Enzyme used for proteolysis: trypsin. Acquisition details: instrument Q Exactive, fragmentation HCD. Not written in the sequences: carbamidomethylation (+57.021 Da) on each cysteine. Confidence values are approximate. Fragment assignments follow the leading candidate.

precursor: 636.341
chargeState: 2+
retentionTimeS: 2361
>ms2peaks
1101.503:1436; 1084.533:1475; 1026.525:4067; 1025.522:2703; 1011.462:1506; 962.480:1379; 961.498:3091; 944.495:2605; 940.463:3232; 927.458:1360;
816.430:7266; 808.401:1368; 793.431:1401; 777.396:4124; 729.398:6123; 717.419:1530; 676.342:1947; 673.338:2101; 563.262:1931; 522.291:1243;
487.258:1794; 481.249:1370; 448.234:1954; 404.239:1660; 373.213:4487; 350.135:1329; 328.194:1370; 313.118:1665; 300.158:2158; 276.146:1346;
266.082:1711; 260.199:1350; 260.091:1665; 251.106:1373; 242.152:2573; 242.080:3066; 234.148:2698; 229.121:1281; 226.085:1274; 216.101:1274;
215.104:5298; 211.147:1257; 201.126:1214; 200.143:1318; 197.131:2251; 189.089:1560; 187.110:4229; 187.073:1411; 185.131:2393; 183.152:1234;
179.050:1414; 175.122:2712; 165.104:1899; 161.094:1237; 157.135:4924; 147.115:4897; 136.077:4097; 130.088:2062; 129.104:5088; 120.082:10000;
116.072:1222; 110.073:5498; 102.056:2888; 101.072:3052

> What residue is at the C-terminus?
Residue: arginine (R).

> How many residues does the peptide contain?
Number of residues: 12.

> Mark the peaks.
175.122 is y1, 729.398 is y7, 816.430 is y8, 944.495 is y9, 215.104 is b2, 328.194 is b3, 1026.525 is b10, 927.458 is y9-17, 187.110 is a2, 101.072 is Q immonium

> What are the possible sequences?
DVLQSPLDSAAR (prob. 99%)

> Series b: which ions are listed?
b2, b3 and b10.

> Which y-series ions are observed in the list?
y1, y7, y8 and y9.

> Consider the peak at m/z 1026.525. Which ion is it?
The peak at m/z 1026.525 is the ion b10, which here means the first 10 residues (DVLQSPLDSA), charge 1+.

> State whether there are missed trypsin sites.
No missed sites.